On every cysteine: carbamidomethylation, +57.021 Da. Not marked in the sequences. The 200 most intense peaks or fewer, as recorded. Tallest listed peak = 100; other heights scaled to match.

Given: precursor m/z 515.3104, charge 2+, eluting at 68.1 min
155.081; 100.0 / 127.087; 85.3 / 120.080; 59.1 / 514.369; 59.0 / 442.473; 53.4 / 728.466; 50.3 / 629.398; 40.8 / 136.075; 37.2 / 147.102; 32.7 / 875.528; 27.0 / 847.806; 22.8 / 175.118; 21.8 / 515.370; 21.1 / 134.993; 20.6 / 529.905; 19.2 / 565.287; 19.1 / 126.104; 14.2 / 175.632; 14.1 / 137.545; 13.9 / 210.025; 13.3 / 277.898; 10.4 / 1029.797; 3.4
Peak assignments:
- 175.12: y1 +R
- 629.40: y5
- 728.47: y6 +V
- 875.53: y7 +F
- 155.08: b2 +GP
- 127.09: a2
- 120.08: F immonium
Sequence: GPFVDLLLR
Confidence: 99%
Modifications: none | Chemical formula: C49H80N12O12 | Theoretical neutral mass: 1028.6019 Da | Backbone bonds with an ion: 4 of 8 | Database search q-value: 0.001 | Measured neutral mass: 1028.606 Da | Stretches of unproven order: G1-P2, D5-L8

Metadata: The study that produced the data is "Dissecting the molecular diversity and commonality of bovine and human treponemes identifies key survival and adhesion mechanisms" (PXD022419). Experimental condition: material: cell pellet. The sample was digested using trypsin. Run on Q Exactive.